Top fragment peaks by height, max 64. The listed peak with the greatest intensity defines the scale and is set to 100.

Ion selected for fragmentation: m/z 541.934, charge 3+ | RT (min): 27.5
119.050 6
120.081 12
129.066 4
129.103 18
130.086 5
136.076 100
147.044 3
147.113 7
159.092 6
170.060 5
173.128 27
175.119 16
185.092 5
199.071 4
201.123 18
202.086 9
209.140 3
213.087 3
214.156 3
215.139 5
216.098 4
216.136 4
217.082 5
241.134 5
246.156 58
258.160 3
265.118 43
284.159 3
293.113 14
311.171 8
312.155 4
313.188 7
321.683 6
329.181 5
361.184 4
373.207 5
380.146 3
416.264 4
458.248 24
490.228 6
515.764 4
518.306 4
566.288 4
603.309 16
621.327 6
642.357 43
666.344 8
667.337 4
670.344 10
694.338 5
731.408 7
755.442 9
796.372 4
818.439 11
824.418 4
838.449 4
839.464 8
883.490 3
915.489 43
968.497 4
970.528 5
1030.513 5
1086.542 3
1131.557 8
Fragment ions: y1 +R = 175.119 | y2 +A = 246.156 | y3 +D = 361.184 | y4 +E = 490.228 | y5 +L = 603.309 | y6 +K = 731.408 | y7 +S = 818.439 | y8 +P = 915.489 | y8++ = 458.248 | y9 +D = 1030.513 | y9++ = 515.764 | y10 +T = 1131.557 | y10++ = 566.288 | y12++ +SL = 666.344 | b2 +YE = 293.113 | b3 +S = 380.146 | a2 = 265.118 | int. SL-CO = 173.128 | int. PS = 185.092 | int. ES-H2O = 199.071 | int. SL = 201.123 | int. DP = 213.087 | int. LT = 215.139 | int. SK = 216.136 | int. ES = 217.082 | int. PSK = 313.188 | int. PSKLED = 670.344 | imm. Y = 136.076
Candidate sequences:
- YESLTDPSKLEDAR, 99%
PTMs: none; Monoisotopic mass: 1622.7788 Da; Matched intensity: 66%; From protein: Heat shock protein 90 (M513_04276, A0A085NQG7); Location: 59-72; Precursor neutral mass: 1622.780 Da; Order not shown by the fragments: Y1-E2

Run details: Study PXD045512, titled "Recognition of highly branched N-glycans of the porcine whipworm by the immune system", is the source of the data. This one is from Trichuris suis. Protease used: trypsin. Data were collected on Q Exactive.